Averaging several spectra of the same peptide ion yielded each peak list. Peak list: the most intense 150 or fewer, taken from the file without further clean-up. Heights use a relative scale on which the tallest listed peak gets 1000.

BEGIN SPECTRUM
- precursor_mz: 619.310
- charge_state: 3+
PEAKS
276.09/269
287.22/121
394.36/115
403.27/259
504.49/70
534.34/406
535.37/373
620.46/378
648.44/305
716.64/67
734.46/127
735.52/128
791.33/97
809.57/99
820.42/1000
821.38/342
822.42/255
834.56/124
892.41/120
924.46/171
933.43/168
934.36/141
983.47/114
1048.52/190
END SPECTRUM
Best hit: GHQVILC[Carbamidomethyl]DLSAQMIDR [90%]
Modified residues: carbamidomethylation on C7
Calculated monoisotopic mass: 1854.9080 Da
Explained intensity: 51%
Bond coverage: 6 of 15
From protein: tRNA 5-carboxymethoxyuridine methyltransferase (cmoM, P36566)
Species: Escherichia coli
Stretches of unproven order: G1-L6, S10-Q12, I14-R16
Peaks accounted for: 403.27 [y3]; 534.34 [y4]; 648.44 [b6]; 791.33 [b7-NH3]; 820.42 [y7]; 821.38 [y7 isotope]; 933.43 [y8]; 1048.52 [y9]

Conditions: Taxon: Escherichia coli. Peptides were fragmented with HCD. Fragment masses are of low resolution, good to about 0.5 m/z.